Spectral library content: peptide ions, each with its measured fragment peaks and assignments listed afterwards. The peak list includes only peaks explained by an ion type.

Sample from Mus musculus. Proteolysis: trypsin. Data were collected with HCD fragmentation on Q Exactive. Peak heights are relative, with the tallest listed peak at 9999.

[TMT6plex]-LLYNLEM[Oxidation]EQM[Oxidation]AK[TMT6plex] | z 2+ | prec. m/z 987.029
136.076/794 [imm. Y]
230.171/9999 [whole tag]
315.259/1237 [a1]
343.255/2773 [b1]
376.276/1921 [y1]
391.198/160 [internal LYN]
428.344/372 [a2]
430.288/788 [y2-NH3]
447.315/857 [y2]
456.339/1726 [b2]
530.352/665 [y3-CH4SO]
591.410/196 [a3]
619.403/788 [b3]
658.411/168 [y4-CH4SO]
705.449/143 [a4]
733.446/987 [b4]
787.450/122 [y5-CH4SO]
846.529/404 [b5]
955.025/315 [parent-CH4SO++]
975.567/321 [b6]
Estimated confidence: 0.99

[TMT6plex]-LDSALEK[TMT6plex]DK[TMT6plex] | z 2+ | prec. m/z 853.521
230.171/9999 [whole tag]
315.260/882 [a1]
343.255/1346 [b1]
376.276/7314 [y1]
458.282/4115 [b2]
487.307/179 [internal EK[TMT6plex]]
489.307/167 [y4++]
491.305/479 [y2]
545.315/1015 [b3]
588.356/203 [a4]
602.336/148 [internal EK[TMT6plex]D]
608.372/160 [b7++]
616.349/888 [b4]
624.882/1906 [y7++]
665.886/1581 [b8++]
682.398/162 [y8++]
701.444/223 [a5]
729.436/709 [b5]
830.485/157 [a6]
844.514/637 [parent-H2O++]
848.559/960 [y3]
858.481/793 [b6]
977.606/400 [y4]
1090.691/468 [y5]
1161.730/208 [y6]
1248.762/1220 [y7]
1330.763/1755 [b8]
1363.782/494 [y8]
Estimated confidence: 0.99

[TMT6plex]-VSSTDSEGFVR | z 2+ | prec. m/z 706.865
102.056/544 [imm. E]
112.088/352 [imm. R-NH3]
120.081/2683 [imm. F]
157.108/207 [y1-H2O]
158.093/739 [y1-NH3]
175.072/139 [internal SS]
175.119/4187 [y1]
189.087/163 [internal ST]
199.072/447 [internal TD-H2O]
205.097/190 [internal GF]
217.082/500 [internal TD]
230.171/9999 [whole tag]
256.093/132 [internal SEG-H2O]
257.161/742 [y2-NH3]
274.103/197 [internal SEG]
274.188/196 [y2]
301.244/2452 [a1]
304.164/146 [y5++]
329.239/1983 [b1]
404.228/249 [y3-NH3]
416.270/1003 [b2]
461.252/163 [y4-NH3]
475.307/164 [a3]
478.278/2832 [y4]
503.303/448 [b3]
604.351/209 [b4]
694.352/4157 [y6]
719.378/3027 [b5]
806.408/646 [b6]
809.379/131 [y7]
907.456/442 [a7]
935.452/902 [b7]
992.475/1772 [b8]
997.455/171 [y9]
1084.492/1178 [y10]
1111.545/224 [a9]
1139.546/779 [b9]
Estimated confidence: 0.99

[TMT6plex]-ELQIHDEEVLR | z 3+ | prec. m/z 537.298
101.071/477 [imm. Q]
102.055/243 [imm. E]
110.072/9999 [imm. H]
112.087/442 [imm. R-NH3]
157.109/195 [y1-H2O]
158.093/962 [y1-NH3]
175.119/4140 [y1]
185.165/179 [internal VL-CO]
201.124/144 [internal EV-CO]
213.160/138 [internal VL]
217.082/259 [internal DE-CO]
223.155/274 [internal IH-CO]
225.099/111 [internal HD-CO]
229.119/136 [internal EV]
230.170/1543 [whole tag]
241.082/120 [internal EE-H2O]
242.150/208 [internal LQ]
245.077/633 [internal DE]
251.150/197 [internal IH]
253.093/1255 [internal HD]
259.093/212 [internal EE]
271.177/759 [y2-NH3]
288.203/567 [y2]
331.218/661 [a1]
340.151/198 [internal EEV-H2O]
358.161/115 [internal EEV]
359.213/3244 [b1]
364.125/278 [internal HDE-H2O]
366.178/141 [internal IHD]
370.245/192 [y3-NH3]
374.120/1095 [internal DEE]
382.137/189 [internal HDE]
387.272/1006 [y3]
425.754/279 [b5++]
444.302/662 [a2]
449.226/804 [y7++]
472.297/3825 [b2]
473.188/311 [internal DEEV]
483.267/981 [b6++]
498.305/195 [y4-H2O]
511.179/299 [internal HDEE]
516.315/1102 [y4]
547.788/478 [b7++]
572.361/1202 [a3]
600.356/8378 [b3]
612.310/593 [b8++]
627.346/531 [y5-H2O]
645.357/2536 [y5]
685.446/579 [a4]
696.411/108 [b4-NH3]
713.440/1958 [b4]
742.372/147 [y6-H2O]
743.357/192 [y6-NH3]
760.384/2632 [y6]
880.420/121 [y7-NH3]
897.443/1136 [y7]
1010.531/193 [y8]
Estimated confidence: 0.99

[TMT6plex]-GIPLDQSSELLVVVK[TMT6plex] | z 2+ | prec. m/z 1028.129
183.149/579 [internal IP-CO]
199.071/306 [internal SE-H2O]
211.144/329 [internal IP]
213.160/152 [internal LV]
217.082/217 [internal SE]
227.176/164 [internal LL]
230.170/6450 [whole tag]
244.093/377 [internal DQ]
259.197/1904 [a1]
286.103/199 [internal SSE-H2O]
287.192/9999 [b1]
304.113/133 [internal SSE]
312.156/128 [internal SEL-H2O]
326.171/1138 [internal PLD]
330.166/224 [internal SEL]
331.125/147 [internal DQS]
359.249/209 [y1-NH3]
372.281/7533 [a2]
376.276/4965 [y1]
400.276/7489 [b2]
417.197/177 [internal SSEL]
454.230/559 [internal PLDQ]
475.345/3188 [y2]
497.329/265 [b3]
541.262/199 [internal PLDQS]
574.413/2741 [y3]
582.417/363 [a4]
610.413/953 [b4]
673.481/1599 [y4]
725.440/3066 [b5]
786.566/692 [y5]
853.497/443 [b6]
899.650/493 [y6]
940.533/289 [b7]
1115.723/274 [y8]
1156.607/551 [b9]
1157.607/598 [b9 13C]
1202.761/186 [y9]
1203.762/216 [y9 13C]
1269.691/462 [b10]
1313.792/151 [y10-NH3]
1330.812/227 [y10]
1331.819/293 [y10 13C]
1382.775/485 [b11]
1481.842/305 [b12]
1482.854/327 [b12 13C]
1655.976/224 [y13]
1656.979/402 [y13 13C]
Estimated confidence: 0.99